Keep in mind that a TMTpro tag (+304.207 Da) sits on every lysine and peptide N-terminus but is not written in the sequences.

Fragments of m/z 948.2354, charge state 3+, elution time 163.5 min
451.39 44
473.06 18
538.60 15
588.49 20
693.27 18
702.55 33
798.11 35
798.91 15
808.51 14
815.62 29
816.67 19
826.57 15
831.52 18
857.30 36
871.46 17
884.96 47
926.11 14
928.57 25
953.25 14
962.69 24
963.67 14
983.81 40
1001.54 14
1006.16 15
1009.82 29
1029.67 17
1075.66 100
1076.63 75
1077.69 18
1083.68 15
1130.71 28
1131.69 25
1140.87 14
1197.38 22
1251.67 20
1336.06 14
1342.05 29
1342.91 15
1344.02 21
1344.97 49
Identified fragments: 451.39 = y1, 588.49 = y2, 702.55 = y3, 815.62 = y4, 928.57 = y5, 1029.67 = y6, 1130.71 = y7, 884.96 = y13^2, 962.69 = b6, 1075.66 = b7, 538.60 = b7^2, 857.30 = b13^2, 831.52 = b5-18, 816.67 = y4 M+1, 963.67 = b6 M+1, 1076.63 = b7 M+1, 1131.69 = y7 M+1
Ranked matches: {"SVEQTLLPLVSQITTLINHK": 0.90}
Molecular formula: C116[13C]14H222N28[15N]4O37
Monoisotopic mass: 2841.6825 Da
Precursor mass error: +0.7 ppm
Bonds covered: 9 of 19
Protein: Alpha-catulin (CTNNAL1, Q9UBT7)
Location: 36-55
Measured neutral mass: 2841.684 Da
Stretches of unproven order: S1-L6, P8-I13

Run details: This sample is of Homo sapiens origin. The sample: strain: HEK293T; material: cultured cells; extract: AHA-labelled newly synthesized proteins, streptavidin enrichment. The protease used was trypsin. Measured on Orbitrap Fusion Lumos (CID). The fragment scans are low resolution (about ±0.5 m/z).